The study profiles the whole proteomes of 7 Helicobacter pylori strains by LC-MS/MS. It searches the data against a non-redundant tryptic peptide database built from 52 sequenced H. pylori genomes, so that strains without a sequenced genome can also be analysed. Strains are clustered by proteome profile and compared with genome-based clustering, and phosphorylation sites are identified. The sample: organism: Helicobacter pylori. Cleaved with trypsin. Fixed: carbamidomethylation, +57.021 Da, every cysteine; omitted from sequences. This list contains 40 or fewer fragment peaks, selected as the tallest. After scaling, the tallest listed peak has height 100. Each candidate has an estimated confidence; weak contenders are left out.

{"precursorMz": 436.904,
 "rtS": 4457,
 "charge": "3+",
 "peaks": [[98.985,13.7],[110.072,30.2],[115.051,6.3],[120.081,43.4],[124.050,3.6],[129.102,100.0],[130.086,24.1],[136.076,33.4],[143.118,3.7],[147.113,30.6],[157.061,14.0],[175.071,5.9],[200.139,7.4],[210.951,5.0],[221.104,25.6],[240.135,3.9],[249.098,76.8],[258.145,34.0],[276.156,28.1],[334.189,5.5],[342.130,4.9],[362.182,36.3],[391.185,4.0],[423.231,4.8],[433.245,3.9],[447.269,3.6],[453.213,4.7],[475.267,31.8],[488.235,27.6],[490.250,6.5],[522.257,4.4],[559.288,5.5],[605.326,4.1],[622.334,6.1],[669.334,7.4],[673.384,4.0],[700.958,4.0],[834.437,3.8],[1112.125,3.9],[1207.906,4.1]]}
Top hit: [-17.0265]-QHILFAKPDEK 99%
Formula: C61H93N15O17 | Theoretical neutral mass: 1307.6874 Da | Backbone bonds with an ion: 8 of 10 | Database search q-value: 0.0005 | Precursor neutral mass: 1307.690 Da | Stretches of unproven order: Q1-H2, A6-K7
Fragment ions:
110.072: H immonium
120.081: F immonium
129.102: y1-H2O
130.086: y1-NH3
147.113: y1
200.139: internal AK
221.104: a2
249.098: b2
258.145: y2-H2O
276.156: y2
334.189: a3
342.130: internal PDE
362.182: b3
391.185: y3
447.269: a4
475.267: b4
488.235: y4
622.334: b5
834.437: y7